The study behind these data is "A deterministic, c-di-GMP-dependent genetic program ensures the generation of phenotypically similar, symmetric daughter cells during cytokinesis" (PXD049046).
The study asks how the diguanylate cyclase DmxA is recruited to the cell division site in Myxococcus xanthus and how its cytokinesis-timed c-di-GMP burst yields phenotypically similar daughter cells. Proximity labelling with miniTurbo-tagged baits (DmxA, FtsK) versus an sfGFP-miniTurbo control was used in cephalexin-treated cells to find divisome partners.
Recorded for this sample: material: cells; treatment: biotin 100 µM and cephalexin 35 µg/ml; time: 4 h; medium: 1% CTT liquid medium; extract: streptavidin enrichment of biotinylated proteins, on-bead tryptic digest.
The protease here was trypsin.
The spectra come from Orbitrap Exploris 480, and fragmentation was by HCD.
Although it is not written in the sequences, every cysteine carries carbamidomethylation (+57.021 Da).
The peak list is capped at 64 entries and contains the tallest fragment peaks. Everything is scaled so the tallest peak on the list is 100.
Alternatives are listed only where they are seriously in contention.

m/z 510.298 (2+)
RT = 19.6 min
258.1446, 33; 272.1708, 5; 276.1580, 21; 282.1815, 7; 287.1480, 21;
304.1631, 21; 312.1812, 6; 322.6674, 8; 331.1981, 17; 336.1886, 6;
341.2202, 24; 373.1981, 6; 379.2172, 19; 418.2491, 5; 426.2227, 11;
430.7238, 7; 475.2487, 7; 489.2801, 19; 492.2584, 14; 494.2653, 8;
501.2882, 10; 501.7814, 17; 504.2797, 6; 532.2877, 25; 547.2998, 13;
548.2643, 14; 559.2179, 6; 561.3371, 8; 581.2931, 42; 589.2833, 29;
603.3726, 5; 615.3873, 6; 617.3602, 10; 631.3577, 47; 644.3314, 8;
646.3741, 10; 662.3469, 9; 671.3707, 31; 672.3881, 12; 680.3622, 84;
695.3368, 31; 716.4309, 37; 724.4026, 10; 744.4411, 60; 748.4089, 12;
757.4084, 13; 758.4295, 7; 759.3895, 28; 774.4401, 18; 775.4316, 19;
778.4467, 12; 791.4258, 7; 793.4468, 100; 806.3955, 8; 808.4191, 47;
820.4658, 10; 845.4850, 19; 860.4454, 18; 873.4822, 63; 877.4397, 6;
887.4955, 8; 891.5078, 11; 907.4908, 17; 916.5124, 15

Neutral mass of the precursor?
M = (m/z − 1.00728) × 2 = 1018.581 Da.

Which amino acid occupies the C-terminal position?
That is lysine (K).

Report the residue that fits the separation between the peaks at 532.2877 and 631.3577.
A residue mass of 99.0684, that of valine (V), matches the observed gap of 99.0700.

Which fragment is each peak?
y2 276.16; y5 617.36; y6 716.43; b4 532.29; b5 631.36; b6 744.44; b7 873.48; y2-H2O 258.14; b2-NH3 287.15; a7 845.49; precursor-H2O++ 501.29; precursor-NH3++ 501.78

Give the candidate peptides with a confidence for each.
FRVEVLEK (prob. 0.99)
Likely interfering peptide: NLLVSYSPK [z=2] - y3 331.20; b3 341.22; y4 494.27; y5 581.29; y6 680.36; y7 793.45